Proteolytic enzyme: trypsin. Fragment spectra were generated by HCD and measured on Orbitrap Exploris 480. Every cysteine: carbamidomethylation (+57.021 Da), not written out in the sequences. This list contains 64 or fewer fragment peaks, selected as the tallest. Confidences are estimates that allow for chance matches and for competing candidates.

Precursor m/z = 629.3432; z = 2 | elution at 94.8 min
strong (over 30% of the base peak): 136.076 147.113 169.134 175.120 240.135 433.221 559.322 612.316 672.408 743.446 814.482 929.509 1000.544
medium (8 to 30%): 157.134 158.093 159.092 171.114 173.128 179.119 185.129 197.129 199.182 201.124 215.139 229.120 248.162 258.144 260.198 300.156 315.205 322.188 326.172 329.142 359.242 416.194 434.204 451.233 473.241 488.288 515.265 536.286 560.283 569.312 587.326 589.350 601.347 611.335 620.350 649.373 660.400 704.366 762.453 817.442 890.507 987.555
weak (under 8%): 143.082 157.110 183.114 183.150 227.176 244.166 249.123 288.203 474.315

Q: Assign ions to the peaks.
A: y1 +R 175.120; y2 +L 288.203; y3 +A 359.242; y4 +E 488.288; y5 +A 559.322; y6 +L 672.408; y7 +A 743.446; y8 +A 814.482; y9 +D 929.509; y10 +A 1000.544; b3 +GSL 258.144; y1-H2O 157.110; y1-NH3 158.093; b3-H2O 240.135; int. LAD 300.156

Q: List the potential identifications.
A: GSLADAALAEALR
Posterior probability: 0.99

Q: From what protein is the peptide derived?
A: Calcium-transporting ATPase (A0A8R2MAT0), residues 1136 to 1148 (shared; other genes: 5).

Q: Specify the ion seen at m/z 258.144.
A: The m/z 258.144 peak is b3, meaning the first 3 residues (GSL), charge 1+.

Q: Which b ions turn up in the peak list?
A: b3.

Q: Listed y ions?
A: y1, y2, y3, y4, y5, y6, y7, y8, y9 and y10.